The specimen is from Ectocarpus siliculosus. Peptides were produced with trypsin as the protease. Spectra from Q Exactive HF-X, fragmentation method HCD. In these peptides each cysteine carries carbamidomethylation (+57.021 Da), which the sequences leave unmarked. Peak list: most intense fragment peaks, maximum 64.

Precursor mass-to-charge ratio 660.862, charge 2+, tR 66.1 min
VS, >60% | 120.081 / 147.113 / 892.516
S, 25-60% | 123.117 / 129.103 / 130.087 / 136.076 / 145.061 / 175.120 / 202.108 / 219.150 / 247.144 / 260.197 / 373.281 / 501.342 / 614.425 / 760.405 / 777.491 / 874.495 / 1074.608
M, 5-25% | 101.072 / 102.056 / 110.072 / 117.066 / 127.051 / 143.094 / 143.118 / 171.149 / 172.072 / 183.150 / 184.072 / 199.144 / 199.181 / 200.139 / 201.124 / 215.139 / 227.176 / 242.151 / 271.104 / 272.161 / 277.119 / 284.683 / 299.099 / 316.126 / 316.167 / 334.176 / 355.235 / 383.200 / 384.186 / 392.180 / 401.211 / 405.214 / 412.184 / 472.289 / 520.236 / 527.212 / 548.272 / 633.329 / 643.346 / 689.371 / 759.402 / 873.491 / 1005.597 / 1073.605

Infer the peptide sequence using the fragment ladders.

The precursor, m/z 660.862 with charge state 2+, has neutral mass 1319.709 Da.

Reading from the C-terminal end, the y series starts at water plus a proton (19.018):
y1 147.113: +128.095 = K
y2 260.197: +113.084 = L/I
y3 373.281: +113.084 = L/I
y4 501.342: +128.061 = Q
y5 614.425: +113.083 = L/I
y6 777.491: +163.066 = Y
y7 892.516: +115.025 = D
y8 1005.597: +113.081 = L/I
Gap between the last y ion and the whole peptide (MH+): 315.12 = a gap, perhaps E + W

Take a proton (1.007) as the start and read the b series from the N-terminus:
b2 145.061: +144.054 = a gap, perhaps G + S
b4 316.126: +171.065 = a gap, perhaps G + N

That gives [144.054 Da][171.065 Da]LDYLQLLK; these steps do not settle the rest. L is written for L/I.

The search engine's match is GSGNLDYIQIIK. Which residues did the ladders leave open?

144.054: GS, 144.053 by calculation
171.065: GN, 171.064 by calculation
Whole peptide: calculated 1319.709 Da, measured 1319.709.

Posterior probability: 0.99
Annotated peaks: immonium Q (101.072) | a2 (117.066) | b2-H2O (127.051) | y1-H2O (129.103) | y1-NH3 (130.087) | immonium Y (136.076) | b2 (145.061) | y1 (147.113) | b3-H2O (184.072) | y2 (260.197) | b4-NH3 (299.099) | b4 (316.126) | int IQI (355.235) | y3 (373.281) | int LDY (392.180) | int YIQ (405.214) | b5-NH3 (412.184) | y4 (501.342) | b6-NH3 (527.212) | y5 (614.425) | y6 (777.491) | y7 (892.516) | y8 (1005.597)